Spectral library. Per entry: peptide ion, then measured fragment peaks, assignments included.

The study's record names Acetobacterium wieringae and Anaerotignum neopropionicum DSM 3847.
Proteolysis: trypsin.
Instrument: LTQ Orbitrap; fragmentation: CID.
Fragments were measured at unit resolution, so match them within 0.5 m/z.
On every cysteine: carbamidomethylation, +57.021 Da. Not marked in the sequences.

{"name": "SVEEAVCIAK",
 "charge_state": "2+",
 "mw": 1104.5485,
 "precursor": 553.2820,
 "mz": [919.5,491.3,959.3,590.3,615.3,790.6,661.5,460.3,516.2,411.2,498.2,888.3,187.1,544.3,597.0,159.0,941.3,775.3,218.2,331.3,698.5,383.0,445.3,789.9,330.0,316.2,259.0,451.3,901.5,697.5,480.4,543.6,458.0,410.2,684.3,540.9,536.1,312.1,893.5,473.3],
 "int": [1.00,0.72,0.32,0.30,0.27,0.27,0.24,0.22,0.17,0.14,0.13,0.12,0.12,0.11,0.10,0.08,0.08,0.07,0.07,0.07,0.07,0.06,0.06,0.05,0.05,0.05,0.04,0.03,0.03,0.03,0.03,0.03,0.03,0.02,0.02,0.02,0.02,0.02,0.02,0.02],
 "label": ["y8+","y4+","b9+","y5+","b6+","y7+","y6+","y8++","b5+","","b5-H2O+","b8+","b2+","parent-H2O++","","a2+","b9-H2O+","b7+","y2+","y3+","","","b4+","","","b3+","","","y8-H2O+","","","","","","","","","","","y4-H2O+"]}
Reliability: 0.99

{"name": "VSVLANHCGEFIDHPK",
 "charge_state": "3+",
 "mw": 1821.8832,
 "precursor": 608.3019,
 "mz": [819.2,713.1,769.3,770.0,862.4,546.4,677.5,863.0,598.8,486.2,790.6,756.4,867.6,704.7,575.6,496.3,760.6,599.5,1067.6,669.0,555.4,534.4,704.0,268.1,810.1,381.3,818.5,578.9,244.2,590.7,853.6,596.4,728.2,593.9,620.7,729.2,776.3,811.0,595.3,585.8],
 "int": [1.00,0.97,0.77,0.38,0.34,0.33,0.30,0.21,0.13,0.12,0.12,0.11,0.10,0.09,0.09,0.09,0.09,0.09,0.08,0.07,0.06,0.06,0.06,0.06,0.06,0.06,0.05,0.05,0.05,0.05,0.05,0.05,0.04,0.04,0.04,0.04,0.04,0.04,0.04,0.04],
 "label": ["y14++","y12++","y13++","","y15++","y14+++","y11++","","b11-H2O++","","b14++","y6+","y7-H2O+","","y15+++","y4+","y13-H2O++","","b10+","","","b10++","y12-H2O++","b3-H2O+","y14-H2O++","","","","y2+","","","","","","","","","","",""]}
Reliability: 0.99

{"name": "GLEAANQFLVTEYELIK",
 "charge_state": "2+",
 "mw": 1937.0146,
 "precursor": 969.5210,
 "mz": [895.5,1043.5,1107.5,994.7,1496.7,1254.6,1026.4,1791.8,951.5,665.5,1382.9,1565.4,831.3,1774.0,794.4,943.7,820.0,666.8,1044.5,815.7,814.2,927.6,1126.8,1791.0,952.2,1108.6,887.6,995.7,896.5,556.3,493.4,1256.6,1639.0,1255.4,1382.2,1273.7,1168.6,944.6,1439.2,884.5],
 "int": [1.00,0.65,0.64,0.52,0.51,0.45,0.45,0.37,0.30,0.26,0.21,0.19,0.18,0.17,0.17,0.16,0.15,0.15,0.14,0.14,0.13,0.12,0.12,0.11,0.11,0.10,0.10,0.10,0.09,0.09,0.09,0.09,0.09,0.08,0.08,0.08,0.08,0.08,0.08,0.07],
 "label": ["y7+","b10+","y9+","y8+","y12+","y10+","b10-NH3+","b16+","","y5+","y11+","b14+","b8+","b16-H2O+","y6+","","y14++","","b10+ M+1","","b8-NH3+","","","","","y9+ M+1","","y8+ M+1","y7+ M+1","b6+","","b12-NH3+","y14+","y10+ M+1","","b12+","","","","y15++"]}
Reliability: 0.99